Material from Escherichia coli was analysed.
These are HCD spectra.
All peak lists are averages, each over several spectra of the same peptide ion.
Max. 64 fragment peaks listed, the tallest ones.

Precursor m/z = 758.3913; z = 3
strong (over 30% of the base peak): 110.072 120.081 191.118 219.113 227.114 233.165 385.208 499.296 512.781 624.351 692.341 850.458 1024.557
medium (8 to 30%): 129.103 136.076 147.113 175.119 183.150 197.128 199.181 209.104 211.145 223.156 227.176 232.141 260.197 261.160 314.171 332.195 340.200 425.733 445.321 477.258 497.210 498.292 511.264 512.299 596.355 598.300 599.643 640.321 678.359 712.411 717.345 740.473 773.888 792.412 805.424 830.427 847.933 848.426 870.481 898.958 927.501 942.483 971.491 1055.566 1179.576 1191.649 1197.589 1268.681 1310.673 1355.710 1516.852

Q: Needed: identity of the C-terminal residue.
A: It is arginine (R).

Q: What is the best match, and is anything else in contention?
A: AFLTEQDLSGGVLHITVMEGR
ID confidence: confident

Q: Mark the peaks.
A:
F immonium: 120.08
H immonium: 110.07
a2: 191.12
b2: 219.11
y6: 692.34
y8: 942.48
y7: 805.42
y1: 175.12
y13(2+): 678.36
y13: 1355.71
y9: 1055.57
y16-NH3(2+)+i: 848.43
y12: 1268.68
y2: 232.14
y16-NH3(2+): 847.93
y18(2+): 971.49
b3: 332.20
y15(2+): 792.41